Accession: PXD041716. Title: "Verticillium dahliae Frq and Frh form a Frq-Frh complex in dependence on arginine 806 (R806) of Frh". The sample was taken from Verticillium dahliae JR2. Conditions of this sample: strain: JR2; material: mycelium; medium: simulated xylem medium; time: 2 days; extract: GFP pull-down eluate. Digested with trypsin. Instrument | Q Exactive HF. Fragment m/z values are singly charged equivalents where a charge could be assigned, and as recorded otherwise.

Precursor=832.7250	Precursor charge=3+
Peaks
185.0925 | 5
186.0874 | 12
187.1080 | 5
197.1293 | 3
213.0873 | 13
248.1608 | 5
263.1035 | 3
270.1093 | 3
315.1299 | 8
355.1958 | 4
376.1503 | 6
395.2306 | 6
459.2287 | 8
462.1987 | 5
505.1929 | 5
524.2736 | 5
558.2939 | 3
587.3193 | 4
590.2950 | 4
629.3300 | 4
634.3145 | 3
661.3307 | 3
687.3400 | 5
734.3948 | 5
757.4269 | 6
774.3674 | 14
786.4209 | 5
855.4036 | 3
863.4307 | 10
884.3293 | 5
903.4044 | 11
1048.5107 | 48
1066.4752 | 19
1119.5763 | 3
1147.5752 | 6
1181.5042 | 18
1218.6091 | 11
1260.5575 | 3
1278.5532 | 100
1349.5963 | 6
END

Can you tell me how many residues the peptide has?
Its length is 21 residues.

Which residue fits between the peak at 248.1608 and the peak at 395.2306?
gap=147.0698; residue=phenylalanine (F); residue mass=147.0684

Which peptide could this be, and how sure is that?
GQEFKPVFDVAPDYESYEFTK
Match confidence: high, 99%

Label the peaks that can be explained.
248.16: y2
395.23: y3
524.27: y4
774.37: y6
903.40: y7
1066.48: y8
1181.50: y9
1278.55: y10
1349.60: y11
186.09: b2
315.13: b3
462.20: b4
590.30: b5
687.34: b6
786.42: b7
1048.51: b9
1147.58: b10
1218.61: b11
1260.56: y10-18
185.09: int. PD-28
197.13: int. PV
213.09: int. PD
263.10: int. FD
376.15: int. PDY
505.19: int. PDYE
558.29: int. PVFDV
629.33: int. PVFDVA

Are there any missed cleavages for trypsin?
No site was missed.

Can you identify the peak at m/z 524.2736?
Peak m/z 524.2736 -> y4: the last 4 residues (EFTK), charge 1+.

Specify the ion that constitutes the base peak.
Ion y10 is the peak at m/z 1278.5532: the last 10 residues (PDYESYEFTK), charge 1+.

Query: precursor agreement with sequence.
The m/z calculates to 832.7250, so the error is 0.0 ppm.